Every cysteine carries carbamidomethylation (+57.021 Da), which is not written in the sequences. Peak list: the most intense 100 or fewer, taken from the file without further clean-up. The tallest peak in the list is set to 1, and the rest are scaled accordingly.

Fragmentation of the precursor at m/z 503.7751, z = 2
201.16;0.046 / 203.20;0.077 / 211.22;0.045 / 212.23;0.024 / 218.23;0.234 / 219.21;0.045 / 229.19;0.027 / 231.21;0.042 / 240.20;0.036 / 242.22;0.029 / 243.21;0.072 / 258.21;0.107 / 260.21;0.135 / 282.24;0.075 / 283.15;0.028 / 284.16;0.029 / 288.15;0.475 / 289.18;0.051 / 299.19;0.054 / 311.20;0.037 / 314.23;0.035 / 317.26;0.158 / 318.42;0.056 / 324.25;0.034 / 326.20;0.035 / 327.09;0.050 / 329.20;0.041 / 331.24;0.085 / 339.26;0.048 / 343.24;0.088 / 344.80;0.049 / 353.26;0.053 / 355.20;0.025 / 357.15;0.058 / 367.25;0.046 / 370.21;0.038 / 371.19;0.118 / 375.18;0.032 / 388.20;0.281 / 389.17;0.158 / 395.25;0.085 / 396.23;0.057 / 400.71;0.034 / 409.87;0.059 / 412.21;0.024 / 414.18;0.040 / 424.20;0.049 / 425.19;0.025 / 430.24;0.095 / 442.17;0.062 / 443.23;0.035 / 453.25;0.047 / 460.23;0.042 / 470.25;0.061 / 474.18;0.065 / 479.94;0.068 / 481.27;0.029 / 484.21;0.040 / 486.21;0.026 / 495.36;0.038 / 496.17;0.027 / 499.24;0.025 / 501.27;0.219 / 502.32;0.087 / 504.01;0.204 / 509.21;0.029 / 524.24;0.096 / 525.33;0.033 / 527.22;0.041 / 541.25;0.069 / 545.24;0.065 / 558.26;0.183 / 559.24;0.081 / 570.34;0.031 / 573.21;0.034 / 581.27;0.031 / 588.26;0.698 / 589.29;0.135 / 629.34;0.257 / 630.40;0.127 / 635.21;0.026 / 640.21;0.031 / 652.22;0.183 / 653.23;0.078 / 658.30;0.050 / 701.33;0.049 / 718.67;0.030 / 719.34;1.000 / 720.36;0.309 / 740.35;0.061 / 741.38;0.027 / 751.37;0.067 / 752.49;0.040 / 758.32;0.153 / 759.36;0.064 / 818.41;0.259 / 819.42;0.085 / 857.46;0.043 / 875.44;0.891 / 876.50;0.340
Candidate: MGVMSLGIAK
Estimated confidence: secure
Other contenders: none in contention
Monoisotopic mass: 1005.5351 Da
Error: +0.5 ppm
Share of listed intensity explained: 54%
Cleavages seen: 8 of 9
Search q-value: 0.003
Neutral mass: 1005.536 Da
Peak labels: 218.23 is y2; 260.21 is a3; 288.15 is b3; 331.24 is y3; 370.21 is y4-H2O; 371.19 is y4-NH3; 388.20 is y4; 484.21 is y5-NH3; 501.27 is y5; 502.32 is y5 isotope; 570.34 is y6-H2O; 588.26 is y6; 589.29 is y6 isotope; 658.30 is b7-H2O; 701.33 is y7-H2O; 719.34 is y7; 720.36 is y7 isotope; 818.41 is y8; 819.42 is y8 isotope; 857.46 is y9-H2O; 875.44 is y9; 876.50 is y9 isotope

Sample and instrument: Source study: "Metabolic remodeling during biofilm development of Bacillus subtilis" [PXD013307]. The sample analysed here came from Bacillus subtilis subsp. subtilis NCIB 3610 = ATCC 6051 = DSM 10. Recorded for this sample: strain: NCIB 3610; material: pellicle biofilm cells; time: 28 h. Proteolysis: trypsin. Dissociation method: HCD. Fragments were measured at unit resolution, so match them within 0.5 m/z.